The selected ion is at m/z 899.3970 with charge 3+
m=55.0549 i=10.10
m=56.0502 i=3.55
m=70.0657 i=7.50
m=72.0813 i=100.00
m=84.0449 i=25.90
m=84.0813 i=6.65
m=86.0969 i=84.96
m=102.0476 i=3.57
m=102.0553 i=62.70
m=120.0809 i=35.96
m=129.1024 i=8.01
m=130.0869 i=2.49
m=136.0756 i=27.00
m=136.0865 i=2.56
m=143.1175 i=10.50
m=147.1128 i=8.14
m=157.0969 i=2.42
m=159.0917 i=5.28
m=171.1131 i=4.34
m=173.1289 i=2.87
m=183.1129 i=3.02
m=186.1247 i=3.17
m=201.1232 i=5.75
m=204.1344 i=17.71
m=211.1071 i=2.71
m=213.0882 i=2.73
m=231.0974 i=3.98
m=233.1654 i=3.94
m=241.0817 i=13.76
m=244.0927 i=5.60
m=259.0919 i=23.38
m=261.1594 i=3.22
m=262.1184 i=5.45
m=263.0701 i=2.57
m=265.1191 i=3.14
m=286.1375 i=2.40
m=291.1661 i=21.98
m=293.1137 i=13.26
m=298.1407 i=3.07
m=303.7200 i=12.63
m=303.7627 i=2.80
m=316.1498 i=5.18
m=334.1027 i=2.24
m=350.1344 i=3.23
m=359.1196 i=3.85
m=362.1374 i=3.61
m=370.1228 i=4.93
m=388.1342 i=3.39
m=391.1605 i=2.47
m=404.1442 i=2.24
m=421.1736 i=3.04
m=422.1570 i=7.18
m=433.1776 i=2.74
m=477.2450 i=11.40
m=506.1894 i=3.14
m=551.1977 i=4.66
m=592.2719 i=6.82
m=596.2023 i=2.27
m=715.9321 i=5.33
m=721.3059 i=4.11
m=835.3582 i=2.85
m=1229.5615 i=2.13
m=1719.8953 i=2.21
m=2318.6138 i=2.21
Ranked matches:
1. ISDFAM[+15.9949]DVYEEEVGLFNEDWSGK, highly likely, 90%
PTMs: oxidation on M6; Molecular formula: C120H170N26O43S; Monoisotopic mass: 2695.1636 Da; Intensity explained: 90%; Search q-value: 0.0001; From protein: D-lactate dehydrogenase (FTRO_0060350, A0A3F3HFV6); Location: 253-275; Taxon: Fructobacillus tropaeoli; Residues whose order the peaks leave open: I1-S2, F4-F16, N17-E18
Marked peaks:
m=55.0549 i=10.10 [none]
m=56.0502 i=3.55 [none]
m=70.0657 i=7.50 [none]
m=72.0813 i=100.00 [imm. V]
m=84.0449 i=25.90 [imm. E-H2O]
m=84.0813 i=6.65 [imm. K-NH3]
m=86.0969 i=84.96 [imm. L/I]
m=102.0476 i=3.57 [none]
m=102.0553 i=62.70 [imm. E]
m=120.0809 i=35.96 [imm. F]
m=129.1024 i=8.01 [y1-H2O]
m=130.0869 i=2.49 [y1-NH3]
m=136.0756 i=27.00 [imm. Y]
m=136.0865 i=2.56 [none]
m=143.1175 i=10.50 [GL-CO internal]
m=147.1128 i=8.14 [y1]
m=157.0969 i=2.42 [VG internal]
m=159.0917 i=5.28 [imm. W]
m=171.1131 i=4.34 [GL internal]
m=173.1289 i=2.87 [a2]
m=183.1129 i=3.02 [b2-H2O]
m=186.1247 i=3.17 [y2-H2O]
m=201.1232 i=5.75 [b2]
m=204.1344 i=17.71 [y2]
m=211.1071 i=2.71 [none]
m=213.0882 i=2.73 [none]
m=231.0974 i=3.98 [EE-CO internal]
m=233.1654 i=3.94 [LF-CO internal]
m=241.0817 i=13.76 [EE-H2O internal]
m=244.0927 i=5.60 [NE internal]
m=259.0919 i=23.38 [EE internal]
m=261.1594 i=3.22 [LF internal]
m=262.1184 i=5.45 [FN internal]
m=263.0701 i=2.57 [M[+15.9949]D internal]
m=265.1191 i=3.14 [YE-CO internal]
m=286.1375 i=2.40 [EVG internal]
m=291.1661 i=21.98 [y3]
m=293.1137 i=13.26 [YE internal]
m=298.1407 i=3.07 [b3-H2O]
m=303.7200 i=12.63 [none]
m=303.7627 i=2.80 [none]
m=316.1498 i=5.18 [b3]
m=334.1027 i=2.24 [none]
m=350.1344 i=3.23 [SDF internal]
m=359.1196 i=3.85 [NED internal]
m=362.1374 i=3.61 [M[+15.9949]DV internal]
m=370.1228 i=4.93 [EEE-H2O internal]
m=388.1342 i=3.39 [EEE internal]
m=391.1605 i=2.47 [FNE internal]
m=404.1442 i=2.24 [YEE-H2O internal]
m=421.1736 i=3.04 [SDFA internal]
m=422.1570 i=7.18 [YEE internal]
m=433.1776 i=2.74 [AM[+15.9949]DV internal]
m=477.2450 i=11.40 [y4]
m=506.1894 i=3.14 [FNED internal]
m=551.1977 i=4.66 [YEEE internal]
m=592.2719 i=6.82 [y5]
m=596.2023 i=2.27 [none]
m=715.9321 i=5.33 [none]
m=721.3059 i=4.11 [none]
m=835.3582 i=2.85 [y7]
m=1229.5615 i=2.13 [none]
m=1719.8953 i=2.21 [none]
m=2318.6138 i=2.21 [none]

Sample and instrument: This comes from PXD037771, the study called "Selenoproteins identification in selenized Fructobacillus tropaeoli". The sample analysed here came from Fructobacillus tropaeoli. Experimental condition: strain: CRL 2034; material: cell-free extract; medium: MRSf; time: 24 h growth; extract: size-exclusion chromatography selenium peak fraction, trypsin digest. Digest: trypsin. How were the spectra acquired? On Q Exactive HF, using HCD.